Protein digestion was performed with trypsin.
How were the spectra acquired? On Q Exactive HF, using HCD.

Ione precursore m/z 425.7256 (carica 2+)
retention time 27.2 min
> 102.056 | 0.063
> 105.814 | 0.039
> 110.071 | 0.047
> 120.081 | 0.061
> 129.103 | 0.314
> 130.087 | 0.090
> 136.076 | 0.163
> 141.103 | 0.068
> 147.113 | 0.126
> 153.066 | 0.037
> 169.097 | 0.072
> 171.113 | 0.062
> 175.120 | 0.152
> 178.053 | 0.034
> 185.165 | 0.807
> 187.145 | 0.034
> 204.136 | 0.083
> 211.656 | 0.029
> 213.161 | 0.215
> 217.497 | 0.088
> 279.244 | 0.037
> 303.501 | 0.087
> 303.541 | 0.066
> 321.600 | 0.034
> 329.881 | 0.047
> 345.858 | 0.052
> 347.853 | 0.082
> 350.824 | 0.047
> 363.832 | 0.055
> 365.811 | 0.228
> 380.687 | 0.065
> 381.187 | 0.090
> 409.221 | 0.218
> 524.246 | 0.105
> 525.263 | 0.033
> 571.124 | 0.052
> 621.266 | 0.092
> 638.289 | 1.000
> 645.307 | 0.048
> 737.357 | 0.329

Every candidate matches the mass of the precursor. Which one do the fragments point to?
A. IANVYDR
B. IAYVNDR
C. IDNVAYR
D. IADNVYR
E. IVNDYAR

Answer E: IVNDYAR.

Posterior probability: 99%
Annotated peaks: y5 at 638.29, a2 at 185.17, y6 at 737.36, y3 at 409.22, b2 at 213.16, imm(Y) at 136.08, y1 at 175.12, y4 at 524.25, y5-NH3 at 621.27